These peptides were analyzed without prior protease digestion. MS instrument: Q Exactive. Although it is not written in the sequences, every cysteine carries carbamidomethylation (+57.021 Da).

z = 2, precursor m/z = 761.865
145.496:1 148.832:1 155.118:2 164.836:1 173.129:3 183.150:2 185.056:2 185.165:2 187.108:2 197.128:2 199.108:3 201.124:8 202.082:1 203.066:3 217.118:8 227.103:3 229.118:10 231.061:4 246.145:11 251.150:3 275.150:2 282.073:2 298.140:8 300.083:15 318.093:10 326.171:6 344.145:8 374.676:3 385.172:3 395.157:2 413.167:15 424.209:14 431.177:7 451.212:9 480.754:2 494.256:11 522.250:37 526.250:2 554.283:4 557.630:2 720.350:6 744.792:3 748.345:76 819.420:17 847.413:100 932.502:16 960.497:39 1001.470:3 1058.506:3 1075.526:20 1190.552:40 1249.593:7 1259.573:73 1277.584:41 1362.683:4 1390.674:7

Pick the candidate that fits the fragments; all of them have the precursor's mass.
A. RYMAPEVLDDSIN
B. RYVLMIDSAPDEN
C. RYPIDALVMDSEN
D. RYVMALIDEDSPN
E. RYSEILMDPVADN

Best fit: A
Matched fragment ions of the b and y series: 14 for A, 1 for B, 1 for C, 1 for D and 1 for E.

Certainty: secure
Fragment annotation:
847.41: b7
748.35: b6
1259.57: b11-H2O
1277.58: b11
1190.55: b10
960.50: b8
522.25: b4
1075.53: b9
819.42: a7
932.50: a8
300.08: int(DDS-H2O)
424.21: b7++
246.15: y2
494.26: a4
318.09: int(DDS)
229.12: y2-NH3
451.21: b3
298.14: int(APE)
344.15: int(LDD)
201.12: int(SI)
431.18: y4-NH3
1249.59: a11
1390.67: b12
720.35: a6
326.17: int(PEV)
554.28: int(PEVLD)
231.06: int(DD)
374.68: b6++
203.07: int(DS)
173.13: int(SI-CO)
227.10: int(PE)
199.11: int(PE-CO)
1001.47: y9
1058.51: b9-NH3
480.75: b8++
185.06: int(DS-H2O)